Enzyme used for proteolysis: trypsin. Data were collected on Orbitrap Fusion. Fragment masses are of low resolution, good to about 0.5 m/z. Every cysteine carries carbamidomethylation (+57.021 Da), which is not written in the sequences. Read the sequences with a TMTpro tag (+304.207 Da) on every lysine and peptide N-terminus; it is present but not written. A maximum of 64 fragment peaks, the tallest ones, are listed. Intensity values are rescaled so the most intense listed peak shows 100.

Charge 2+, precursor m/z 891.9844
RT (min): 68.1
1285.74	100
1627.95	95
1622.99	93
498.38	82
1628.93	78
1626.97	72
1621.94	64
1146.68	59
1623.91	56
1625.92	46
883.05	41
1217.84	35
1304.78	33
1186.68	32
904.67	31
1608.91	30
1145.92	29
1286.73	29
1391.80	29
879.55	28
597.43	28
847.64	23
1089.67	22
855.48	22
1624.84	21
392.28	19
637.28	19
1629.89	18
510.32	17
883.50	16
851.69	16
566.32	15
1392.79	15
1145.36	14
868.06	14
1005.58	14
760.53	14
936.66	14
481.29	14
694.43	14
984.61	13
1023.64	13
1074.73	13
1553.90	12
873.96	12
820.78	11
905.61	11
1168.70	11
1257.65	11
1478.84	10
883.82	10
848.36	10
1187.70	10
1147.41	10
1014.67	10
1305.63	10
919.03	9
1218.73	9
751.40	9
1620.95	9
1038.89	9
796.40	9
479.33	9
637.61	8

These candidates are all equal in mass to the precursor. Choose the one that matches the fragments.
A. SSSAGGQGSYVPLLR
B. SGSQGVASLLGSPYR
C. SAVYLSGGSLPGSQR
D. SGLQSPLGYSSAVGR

The answer is A. Matching the b and y ions to the spectrum gives 22 for A, 4 for B, 3 for C and 4 for D.

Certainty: confident
Ion assignments: 1285.74 (b11+); 498.38 (y4+); 1146.68 (y11+); 883.05 (p-H2O++); 1217.84 (y12+); 1304.78 (y13+); 1186.68 (b10+); 904.67 (y8+); 1608.91 (b14+); 1391.80 (y14+); 879.55 (b7+); 597.43 (y5+); 847.64 (y7+); 1089.67 (y10+); 392.28 (b1+); 566.32 (b3+); 1392.79 (y14+ M+1); 1005.58 (b9-H2O+); 760.53 (y6+); 936.66 (b8+); 694.43 (b5+); 1023.64 (b9+); 905.61 (y8+ M+1); 1168.70 (b10-H2O+); 1478.84 (b13-NH3+); 1187.70 (b10+ M+1); 1014.67 (y9-H2O+); 1305.63 (y13+ M+1); 1218.73 (y12+ M+1); 751.40 (b6+); 479.33 (b2+)